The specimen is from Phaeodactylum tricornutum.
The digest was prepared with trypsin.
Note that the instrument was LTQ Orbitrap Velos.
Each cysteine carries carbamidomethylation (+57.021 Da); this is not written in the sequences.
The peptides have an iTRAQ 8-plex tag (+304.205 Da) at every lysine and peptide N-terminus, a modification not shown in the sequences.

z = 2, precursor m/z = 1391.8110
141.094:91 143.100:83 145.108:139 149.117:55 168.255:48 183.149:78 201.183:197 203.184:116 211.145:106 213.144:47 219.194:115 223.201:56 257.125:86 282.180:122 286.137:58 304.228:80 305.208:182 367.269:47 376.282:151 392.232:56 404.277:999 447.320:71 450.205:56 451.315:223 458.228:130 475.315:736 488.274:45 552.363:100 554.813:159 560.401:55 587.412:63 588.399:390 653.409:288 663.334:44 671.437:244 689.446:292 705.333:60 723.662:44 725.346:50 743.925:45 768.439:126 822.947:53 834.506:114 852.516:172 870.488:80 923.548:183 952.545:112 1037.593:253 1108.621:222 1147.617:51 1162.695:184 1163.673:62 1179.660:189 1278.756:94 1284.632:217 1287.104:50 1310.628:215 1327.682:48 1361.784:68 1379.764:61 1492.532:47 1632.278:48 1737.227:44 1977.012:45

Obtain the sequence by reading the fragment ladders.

Precursor neutral mass is 2781.607 Da (m/z 1391.8110, charge state 2+).

y series from the C-terminal end, starting value H2O + H+ (19.018):
y1 451.315: +432.297 = K(+304.21)
y2 552.363: +101.048 = T
y3 653.409: +101.046 = T
y4 768.439: +115.030 = D
y6 952.545: +184.106 = perhaps A + L/I (order unknown)
y8 1162.695: +210.150 = perhaps L/I + P (order unknown)
From the last y ion up to MH+: 1619.92 = a gap of unknown composition

b ions in order from the N-terminus, measured from a proton (1.007):
b1 404.277: +403.270 = V with the terminal +304.21
b2 475.315: +71.038 = A
b3 588.399: +113.084 = L/I
b4 689.446: +101.047 = T
b5 852.516: +163.070 = Y
b6 923.548: +71.032 = A
b7 1037.593: +114.045 = N
b8 1108.621: +71.028 = A
b9 1179.660: +71.039 = A
b11 1379.764: +200.104 = perhaps L/I + S, or T + V (order unknown)

The complement of y 1162.695 lies 241.16 from b 1379.764: a gap of unknown composition

What the steps support is VALTYANAA<200.104><241.16><210.150><184.106>DTTK; they leave the rest open. L is written for L/I.

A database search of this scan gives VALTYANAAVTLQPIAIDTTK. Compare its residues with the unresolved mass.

VT weighs 200.116, for the gap of 200.104.
LQ weighs 241.143, for the gap of 241.16.
PI weighs 210.137, for the gap of 210.150.
AI weighs 184.121, for the gap of 184.106.
Calculated mass 2781.610 Da; observed 2781.607 Da.

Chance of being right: 99%
Peak annotations: 451.315 y1, 552.363 y2, 653.409 y3, 768.439 y4, 952.545 y6, 1162.695 y8, 404.277 b1, 475.315 b2, 588.399 b3, 689.446 b4, 852.516 b5, 923.548 b6, 1037.593 b7, 1108.621 b8, 1179.660 b9, 1379.764 b11, 743.925 y11-H2O^2, 671.437 b4-H2O, 834.506 b5-H2O, 1361.784 b11-H2O, 376.282 a1, 447.320 a2, 560.401 a3, 183.149 internal PI-CO, 211.145 internal PI, 257.125 internal ANA, 282.180 internal PIA